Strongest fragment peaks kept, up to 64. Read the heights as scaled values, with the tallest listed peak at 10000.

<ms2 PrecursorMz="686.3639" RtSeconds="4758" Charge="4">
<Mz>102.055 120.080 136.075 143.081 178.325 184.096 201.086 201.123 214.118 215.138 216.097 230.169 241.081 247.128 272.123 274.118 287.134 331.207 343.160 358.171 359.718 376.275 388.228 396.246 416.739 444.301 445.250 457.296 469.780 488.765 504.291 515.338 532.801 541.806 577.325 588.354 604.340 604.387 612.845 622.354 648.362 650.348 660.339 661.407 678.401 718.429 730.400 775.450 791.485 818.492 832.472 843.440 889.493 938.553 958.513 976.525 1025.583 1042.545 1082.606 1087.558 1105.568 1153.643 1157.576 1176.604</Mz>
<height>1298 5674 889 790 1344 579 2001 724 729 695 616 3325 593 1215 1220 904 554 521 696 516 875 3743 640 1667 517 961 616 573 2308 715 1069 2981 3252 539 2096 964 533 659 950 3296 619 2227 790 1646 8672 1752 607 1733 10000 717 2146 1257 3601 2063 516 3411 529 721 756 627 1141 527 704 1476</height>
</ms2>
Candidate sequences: {"[+229.1629]-TLAYLFSGAAAAAEAESGGGGGK[+100.0160]K[+229.1629]": 0.80, "anything else": 0.20}
Precursor neutral mass: 2741.426 Da
Matched peaks:
m/z 376.28: y1
m/z 604.39: y2
m/z 661.41: y3
m/z 331.21: y3^2
m/z 718.43: y4
m/z 359.72: y4^2
m/z 775.45: y5
m/z 388.23: y5^2
m/z 832.47: y6
m/z 416.74: y6^2
m/z 889.49: y7
m/z 445.25: y7^2
m/z 976.53: y8
m/z 488.77: y8^2
m/z 1105.57: y9
m/z 1176.60: y10
m/z 444.30: b2
m/z 515.34: b3
m/z 678.40: b4
m/z 791.49: b5
m/z 938.55: b6
m/z 1025.58: b7
m/z 1082.61: b8
m/z 1153.64: b9
m/z 958.51: y8-18
m/z 1087.56: y9-18
m/z 143.08: internal AA
m/z 201.09: internal AE
m/z 214.12: internal AAA
m/z 216.10: internal SGA
m/z 272.12: internal AAE
m/z 287.13: internal SGAA
m/z 343.16: internal GGK[+100.0160]
m/z 102.06: E immonium
m/z 120.08: F immonium
m/z 136.08: Y immonium
m/z 230.17: intact tag

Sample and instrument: Species of origin: Mus musculus. The sample: strain: C57BL/6J; material: quadriceps muscle; extract: TiO2 phosphopeptide enrichment (acetyl-lysine flow-through); sex: female; mixed groups: young, aged, aged + Corylin, pooled reference. Digestion enzyme: trypsin. Instrument used: Orbitrap Fusion Lumos.